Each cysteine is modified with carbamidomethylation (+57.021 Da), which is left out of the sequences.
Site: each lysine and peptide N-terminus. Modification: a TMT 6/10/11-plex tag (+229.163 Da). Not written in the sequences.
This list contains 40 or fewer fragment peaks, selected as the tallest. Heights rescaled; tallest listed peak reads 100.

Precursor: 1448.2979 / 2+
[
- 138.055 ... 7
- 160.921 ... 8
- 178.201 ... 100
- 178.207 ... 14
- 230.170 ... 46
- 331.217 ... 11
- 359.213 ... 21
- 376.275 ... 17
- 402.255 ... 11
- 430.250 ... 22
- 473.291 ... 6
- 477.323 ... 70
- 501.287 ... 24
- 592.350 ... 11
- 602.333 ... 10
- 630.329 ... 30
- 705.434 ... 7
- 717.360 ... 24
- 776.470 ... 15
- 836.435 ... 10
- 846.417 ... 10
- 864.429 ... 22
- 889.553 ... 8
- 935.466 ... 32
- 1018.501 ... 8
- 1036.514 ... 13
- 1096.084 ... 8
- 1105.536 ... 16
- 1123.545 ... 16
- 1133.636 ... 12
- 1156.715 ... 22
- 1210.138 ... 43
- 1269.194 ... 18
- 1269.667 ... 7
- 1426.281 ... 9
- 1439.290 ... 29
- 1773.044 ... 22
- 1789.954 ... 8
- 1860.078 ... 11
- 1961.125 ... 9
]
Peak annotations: y1 +K (376.275), y2 +T (477.323), y3 +D (592.350), y4 +L (705.434), y5 +A (776.470), y6 +I (889.553), y9 +PVA (1156.715), y14 (1773.044), y15 +S (1860.078), y16 +T (1961.125), y19(2+) +SFA (1133.636), y22(2+) +AAE (1269.194), b1 +E (359.213), b2 +A (430.250), b3 +A (501.287), b4 +E (630.329), b5 +S (717.360), b6 +F (864.429), b7 +A (935.466), b8 +T (1036.514), b9 +S (1123.545), b19(2+) (1096.084), b21(2+) +LD (1210.138), b6-H2O (846.417), b8-H2O (1018.501), b9-H2O (1105.536), a1 (331.217), a2 (402.255), a3 (473.291), a4 (602.333), a6 (836.435), prec-H2O(2+) (1439.290), cleaved tag (230.170)
Peptide: EAAESFATSPLSYRPVAIALDTK 99%
Mods: only the fixed ones | Formula: C125[13C]8H213N29[15N]2O40 | Calculated monoisotopic mass: 2894.5795 Da | Precursor error: +0.6 ppm | From protein: Pyruvate kinase PKLR (Pklr, P53657) | Residues: 136-158 | Precursor neutral mass: 2894.581 Da | Order not shown by the fragments: P10-R14, P15-A17

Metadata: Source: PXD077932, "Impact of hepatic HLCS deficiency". The sample derives from Mus musculus. Sample conditions: run type: fraction series; material: liver; genotype: Hlcs floxed; time: 24 h fasted; tmt mix: eGFP-injected control and iCre-injected Hlcs liver knockout; fraction: 7. Protein cleavage by trypsin. The spectra come from Orbitrap Fusion Lumos, and fragmentation was by HCD.